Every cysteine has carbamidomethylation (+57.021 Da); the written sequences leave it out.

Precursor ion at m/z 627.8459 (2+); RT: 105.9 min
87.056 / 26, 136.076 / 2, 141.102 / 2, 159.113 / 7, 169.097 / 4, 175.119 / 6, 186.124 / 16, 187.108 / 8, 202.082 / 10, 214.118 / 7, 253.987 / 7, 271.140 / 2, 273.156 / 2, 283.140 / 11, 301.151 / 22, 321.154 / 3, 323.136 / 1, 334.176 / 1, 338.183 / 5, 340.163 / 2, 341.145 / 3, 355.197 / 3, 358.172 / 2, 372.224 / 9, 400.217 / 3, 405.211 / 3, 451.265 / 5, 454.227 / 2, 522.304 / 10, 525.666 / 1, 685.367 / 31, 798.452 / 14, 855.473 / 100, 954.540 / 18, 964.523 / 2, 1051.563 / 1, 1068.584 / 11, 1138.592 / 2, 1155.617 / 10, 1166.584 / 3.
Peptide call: VSNVGLYALYR - 0.99
Modifications: none | Bonds covered: 10 of 10 | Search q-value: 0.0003 | From protein: 40S ribosomal protein S23, putative (Tc00.1047053504181.20, Q4DTQ1) | Observed mass: 1253.677 Da
Assignments:
* 87.056 = imm(N)
* 136.076 = imm(Y)
* 159.113 = a2
* 169.097 = b2-H2O
* 175.119 = y1
* 186.124 = NV-CO internal
* 187.108 = b2
* 202.082 = SN internal
* 214.118 = NV internal
* 271.140 = NVG internal
* 273.156 = a3
* 283.140 = b3-H2O
* 301.151 = b3
* 321.154 = y2-NH3
* 334.176 = GLY internal
* 338.183 = y2
* 358.172 = SNVG internal
* 372.224 = a4
* 400.217 = b4
* 405.211 = GLYA internal
* 451.265 = y3
* 522.304 = y4
* 685.367 = y5
* 798.452 = y6
* 855.473 = y7
* 954.540 = y8
* 1051.563 = y9-NH3
* 1068.584 = y9
* 1138.592 = y10-NH3
* 1155.617 = y10

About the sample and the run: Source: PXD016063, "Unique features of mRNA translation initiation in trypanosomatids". Species listed for the study: Leishmania tarentolae and Trypanosoma cruzi strain CL Brener. The protease here was trypsin. Acquisition instrument: Q Exactive.